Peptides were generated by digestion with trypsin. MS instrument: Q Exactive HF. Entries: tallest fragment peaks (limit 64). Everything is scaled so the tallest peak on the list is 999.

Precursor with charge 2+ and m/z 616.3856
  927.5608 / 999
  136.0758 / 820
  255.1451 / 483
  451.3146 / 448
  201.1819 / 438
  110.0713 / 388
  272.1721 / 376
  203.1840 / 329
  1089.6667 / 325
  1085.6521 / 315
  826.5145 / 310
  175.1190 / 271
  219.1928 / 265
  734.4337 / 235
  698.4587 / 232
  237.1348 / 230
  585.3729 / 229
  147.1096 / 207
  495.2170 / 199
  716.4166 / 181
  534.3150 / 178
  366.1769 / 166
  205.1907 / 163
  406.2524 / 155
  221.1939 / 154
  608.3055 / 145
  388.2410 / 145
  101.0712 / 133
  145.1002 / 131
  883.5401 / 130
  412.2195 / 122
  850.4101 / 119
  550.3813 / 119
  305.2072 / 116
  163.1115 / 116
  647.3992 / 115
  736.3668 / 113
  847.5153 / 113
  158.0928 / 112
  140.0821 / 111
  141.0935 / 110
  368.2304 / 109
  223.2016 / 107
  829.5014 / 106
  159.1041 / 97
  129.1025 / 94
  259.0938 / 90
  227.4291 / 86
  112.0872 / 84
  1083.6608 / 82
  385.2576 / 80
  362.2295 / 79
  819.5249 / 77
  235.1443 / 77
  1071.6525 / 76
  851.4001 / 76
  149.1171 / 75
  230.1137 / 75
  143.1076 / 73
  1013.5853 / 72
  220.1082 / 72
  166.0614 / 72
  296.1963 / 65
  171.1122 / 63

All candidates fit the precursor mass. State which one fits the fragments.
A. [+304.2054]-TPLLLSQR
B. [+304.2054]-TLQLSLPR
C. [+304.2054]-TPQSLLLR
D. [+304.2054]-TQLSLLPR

Pick D, [+304.2054]-TQLSLLPR. Matches (b and y ions) = 3 for A, 8 for B, 3 for C and 11 for D.

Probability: 0.99
Peak identities: imm Q (101.0712) | imm R-NH3 (112.0872) | y1-NH3 (158.0928) | y1 (175.1190) | y2-NH3 (255.1451) | y2 (272.1721) | y3-NH3 (368.2304) | y3 (385.2576) | b1 (406.2524) | b2 (534.3150) | y5 (585.3729) | b3 (647.3992) | y6 (698.4587) | b4-H2O (716.4166) | b4 (734.4337) | a5 (819.5249) | y7 (826.5145) | b5-H2O (829.5014) | b5 (847.5153)